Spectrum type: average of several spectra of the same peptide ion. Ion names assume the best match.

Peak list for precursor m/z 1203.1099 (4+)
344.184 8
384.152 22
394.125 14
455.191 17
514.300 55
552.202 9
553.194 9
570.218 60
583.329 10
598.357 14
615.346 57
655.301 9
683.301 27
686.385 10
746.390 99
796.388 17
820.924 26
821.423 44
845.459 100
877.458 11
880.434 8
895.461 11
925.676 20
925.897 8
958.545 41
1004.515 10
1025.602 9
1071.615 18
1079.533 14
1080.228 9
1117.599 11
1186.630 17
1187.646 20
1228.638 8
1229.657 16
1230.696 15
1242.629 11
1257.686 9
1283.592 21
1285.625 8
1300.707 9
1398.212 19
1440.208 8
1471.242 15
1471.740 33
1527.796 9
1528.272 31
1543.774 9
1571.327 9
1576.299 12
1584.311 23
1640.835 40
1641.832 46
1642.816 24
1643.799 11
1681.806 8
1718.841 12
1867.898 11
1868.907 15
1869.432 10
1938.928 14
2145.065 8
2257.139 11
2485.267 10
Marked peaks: 514.300 y(4), 615.346 y(5) +T, 746.390 y(6) +M, 845.459 y(7) +V, 958.545 y(8) +L, 1071.615 y(9) +L, 1186.630 y(10) +D, 1257.686 y(11) +A, 1641.832 y(15), 821.423 y(15)++, 394.125 b(3) +DYD, 1283.592 b(11), 1681.806 b(15), 1867.898 b(17) +SV, 1938.928 b(18) +A, 1242.629 b(23)++, 1471.740 b(28)++, 1528.272 b(29)++ +I, 2257.139 y(43)-H2O++, 1398.212 b(27)-H2O++, 1576.299 b(30)-NH3++, 1187.646 y(10) iso1, 1642.816 y(15) iso1, 1643.799 y(15) iso2, 1868.907 b(17) iso1
Best hit: DYDFSISDALRPLTSSVAGFLN[Deamidated]LSGKGEILPGN[Deamidated]DADLLVMTPELR
Match confidence: very likely
Calculated mass: 4808.4106 Da
Bonds covered: 17 of 44
Stretches of unproven order: D1-D3, F4-R11, P12-S15, S16-V17, G19-L23, S24-E28, P31-D34, P42-R45

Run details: Source organism: Escherichia coli. Spectra were acquired by HCD fragmentation.